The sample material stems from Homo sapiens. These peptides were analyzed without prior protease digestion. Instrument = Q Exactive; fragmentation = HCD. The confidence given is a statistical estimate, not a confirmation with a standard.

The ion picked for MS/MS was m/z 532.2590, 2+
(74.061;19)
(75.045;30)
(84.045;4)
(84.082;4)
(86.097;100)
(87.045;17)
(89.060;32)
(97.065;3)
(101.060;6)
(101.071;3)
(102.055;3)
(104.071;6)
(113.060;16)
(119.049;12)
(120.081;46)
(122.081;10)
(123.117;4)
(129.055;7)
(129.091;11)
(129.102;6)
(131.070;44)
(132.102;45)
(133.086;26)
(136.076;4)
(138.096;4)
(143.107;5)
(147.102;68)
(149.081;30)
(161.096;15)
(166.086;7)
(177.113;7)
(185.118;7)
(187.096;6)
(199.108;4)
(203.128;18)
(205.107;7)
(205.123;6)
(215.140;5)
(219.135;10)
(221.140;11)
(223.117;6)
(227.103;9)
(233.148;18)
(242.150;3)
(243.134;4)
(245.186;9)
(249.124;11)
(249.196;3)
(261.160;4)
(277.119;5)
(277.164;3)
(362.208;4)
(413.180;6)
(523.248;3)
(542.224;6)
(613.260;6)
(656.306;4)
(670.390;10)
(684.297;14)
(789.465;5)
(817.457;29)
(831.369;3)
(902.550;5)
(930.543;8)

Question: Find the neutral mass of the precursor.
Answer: That works out to 1062.503 Da: (m/z − 1.00728) × 2.

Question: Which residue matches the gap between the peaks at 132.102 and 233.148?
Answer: A difference of 101.046 is observed; it matches threonine (T), residue mass 101.048.

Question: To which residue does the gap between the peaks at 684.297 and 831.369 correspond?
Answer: Taking the difference yields 147.072, in agreement with phenylalanine (F), residue mass 147.068.

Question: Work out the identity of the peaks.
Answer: [(132.102, "y1"), (233.148, "y2"), (227.103, "b2"), (413.180, "b3"), (542.224, "b4"), (613.260, "b5"), (684.297, "b6"), (831.369, "b7"), (215.140, "y2-H2O"), (362.208, "y3-H2O"), (199.108, "a2"), (656.306, "a6"), (523.248, "parent-H2O++"), (74.061, "imm(T)"), (84.045, "imm(E-H2O)"), (86.097, "imm(L/I)"), (102.055, "imm(E)"), (120.081, "imm(F)")]

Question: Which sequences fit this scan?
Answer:
1. PEWEAAFTL - secure

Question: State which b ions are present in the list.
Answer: b2, b3, b4, b5, b6 and b7.